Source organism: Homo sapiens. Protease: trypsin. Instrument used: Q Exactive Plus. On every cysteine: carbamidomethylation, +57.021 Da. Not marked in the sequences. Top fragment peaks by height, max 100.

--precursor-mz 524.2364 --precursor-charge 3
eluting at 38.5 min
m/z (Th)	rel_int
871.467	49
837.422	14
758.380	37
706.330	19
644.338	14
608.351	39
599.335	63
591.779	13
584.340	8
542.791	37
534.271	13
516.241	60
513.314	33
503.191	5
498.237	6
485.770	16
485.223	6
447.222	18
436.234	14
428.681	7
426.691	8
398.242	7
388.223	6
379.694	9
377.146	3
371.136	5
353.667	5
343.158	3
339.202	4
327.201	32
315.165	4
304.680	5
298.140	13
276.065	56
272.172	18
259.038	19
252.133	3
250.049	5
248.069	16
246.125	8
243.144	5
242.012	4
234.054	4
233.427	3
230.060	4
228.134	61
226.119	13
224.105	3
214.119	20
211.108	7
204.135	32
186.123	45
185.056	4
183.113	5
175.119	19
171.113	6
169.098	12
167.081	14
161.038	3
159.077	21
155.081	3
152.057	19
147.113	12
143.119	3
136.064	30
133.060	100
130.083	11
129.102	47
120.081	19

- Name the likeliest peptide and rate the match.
  * DCLNVLNKS[+79.9663]NEGK, confident, 99%

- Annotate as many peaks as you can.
  147.113 = y1 +K | 204.135 = y2 +G | 447.222 = y4 +NE | 428.681 = y7++ +NKS[+79.9663] | 485.223 = y8++ +L | 591.779 = y10++ +NV | 276.065 = b2 +DC | 503.191 = b4 +LN | 129.102 = y1-H2O | 186.123 = y2-H2O | 315.165 = y3-H2O | 516.241 = y5-H3PO4 | 644.338 = y6-H3PO4 | 758.380 = y7-H3PO4 | 379.694 = y7-H3PO4++ | 871.467 = y8-H3PO4 | 436.234 = y8-H3PO4++ | 485.770 = y9-H3PO4++ | 542.791 = y10-H3PO4++ | 599.335 = y11-H3PO4++ | 371.136 = b3-H2O | 248.069 = a2 | 327.201 = internal LNV

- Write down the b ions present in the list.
  b2 and b4.

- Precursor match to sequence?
  theoretical_mz=524.2359; error=+1.0 ppm.